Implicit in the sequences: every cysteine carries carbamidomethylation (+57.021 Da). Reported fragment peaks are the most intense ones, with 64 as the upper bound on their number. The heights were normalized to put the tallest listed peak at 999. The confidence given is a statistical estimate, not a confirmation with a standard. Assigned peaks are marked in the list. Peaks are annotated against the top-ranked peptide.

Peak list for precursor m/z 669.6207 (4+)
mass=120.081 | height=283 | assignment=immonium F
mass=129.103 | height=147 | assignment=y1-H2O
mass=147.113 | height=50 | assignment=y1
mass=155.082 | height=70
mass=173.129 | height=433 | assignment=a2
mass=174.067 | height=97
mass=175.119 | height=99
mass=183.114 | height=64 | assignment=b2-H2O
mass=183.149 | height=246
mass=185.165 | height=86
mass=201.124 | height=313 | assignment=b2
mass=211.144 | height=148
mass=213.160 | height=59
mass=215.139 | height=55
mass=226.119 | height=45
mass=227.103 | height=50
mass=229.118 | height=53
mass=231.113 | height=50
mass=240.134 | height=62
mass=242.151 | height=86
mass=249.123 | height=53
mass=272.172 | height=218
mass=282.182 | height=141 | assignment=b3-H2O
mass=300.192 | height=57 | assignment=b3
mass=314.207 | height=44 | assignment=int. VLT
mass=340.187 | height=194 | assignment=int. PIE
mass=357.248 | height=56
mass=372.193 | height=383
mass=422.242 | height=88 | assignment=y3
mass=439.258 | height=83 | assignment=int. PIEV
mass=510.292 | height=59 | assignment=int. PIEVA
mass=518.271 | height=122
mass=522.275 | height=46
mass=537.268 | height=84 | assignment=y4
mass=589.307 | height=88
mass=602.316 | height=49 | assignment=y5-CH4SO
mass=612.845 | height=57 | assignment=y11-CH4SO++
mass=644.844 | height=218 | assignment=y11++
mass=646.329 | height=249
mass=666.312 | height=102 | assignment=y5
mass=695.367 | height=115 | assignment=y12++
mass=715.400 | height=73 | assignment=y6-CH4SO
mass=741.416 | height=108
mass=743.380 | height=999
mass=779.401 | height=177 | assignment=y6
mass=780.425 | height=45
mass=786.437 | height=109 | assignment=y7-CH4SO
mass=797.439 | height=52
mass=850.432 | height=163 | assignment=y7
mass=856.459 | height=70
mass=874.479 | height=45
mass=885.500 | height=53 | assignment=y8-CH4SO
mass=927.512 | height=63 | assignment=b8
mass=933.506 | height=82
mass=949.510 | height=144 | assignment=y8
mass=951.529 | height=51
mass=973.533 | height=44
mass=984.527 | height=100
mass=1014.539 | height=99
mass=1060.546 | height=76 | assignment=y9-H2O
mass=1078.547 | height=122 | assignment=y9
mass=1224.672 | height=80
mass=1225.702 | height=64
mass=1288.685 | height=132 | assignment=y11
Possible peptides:
1) ISVIQKEEFVLTPIEVAIEDM[+15.9949]KK - 99%
Modified residues: oxidation on M21 | Elemental formula: C121H203N27O38S | Calculated monoisotopic mass: 2674.4503 Da | Matched intensity: 46% | Bonds covered: 13 of 22

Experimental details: Origin (species): Homo sapiens. For digestion, trypsin was used. Ion dissociation was performed by HCD.